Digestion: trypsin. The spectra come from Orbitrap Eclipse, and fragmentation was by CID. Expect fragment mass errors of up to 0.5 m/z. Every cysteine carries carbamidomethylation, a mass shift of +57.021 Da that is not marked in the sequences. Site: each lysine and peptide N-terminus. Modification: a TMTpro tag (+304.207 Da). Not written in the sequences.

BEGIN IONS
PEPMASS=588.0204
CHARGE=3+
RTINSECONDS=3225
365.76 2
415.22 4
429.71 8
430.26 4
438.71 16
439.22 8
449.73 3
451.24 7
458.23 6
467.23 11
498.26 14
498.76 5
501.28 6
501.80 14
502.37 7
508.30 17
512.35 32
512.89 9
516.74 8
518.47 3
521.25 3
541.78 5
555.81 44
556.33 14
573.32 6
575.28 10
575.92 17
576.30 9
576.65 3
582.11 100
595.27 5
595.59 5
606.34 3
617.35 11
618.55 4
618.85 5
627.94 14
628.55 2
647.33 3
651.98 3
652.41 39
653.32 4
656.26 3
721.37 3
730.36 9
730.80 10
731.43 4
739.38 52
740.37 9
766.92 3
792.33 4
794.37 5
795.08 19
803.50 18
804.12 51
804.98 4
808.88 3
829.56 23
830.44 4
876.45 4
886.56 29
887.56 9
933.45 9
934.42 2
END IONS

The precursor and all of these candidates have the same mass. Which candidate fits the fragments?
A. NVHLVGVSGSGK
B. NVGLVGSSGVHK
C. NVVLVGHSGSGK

C, that is, NVVLVGHSGSGK.

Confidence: very high
Identified fragments: y6^2 (438.71); y1 (451.24); y7^2 (467.23); b2-NH3 (501.28); y2 (508.30); b7^2 (512.35); y8^2 (516.74); b8^2 (555.81); y9^2 (573.32); b9-H2O^2 (575.28); precursor-H2O^3 (582.11); y3 (595.27); b3 (617.35); b10^2 (627.94); y4 (652.41); y4 13C (653.32); y5-H2O (721.37); b4 (730.36); y5 (739.38); y5 13C (740.37); b5 (829.56); b5 13C (830.44); y6 (876.45); b6 (886.56); b6 13C (887.56); y7 (933.45); y7 13C (934.42)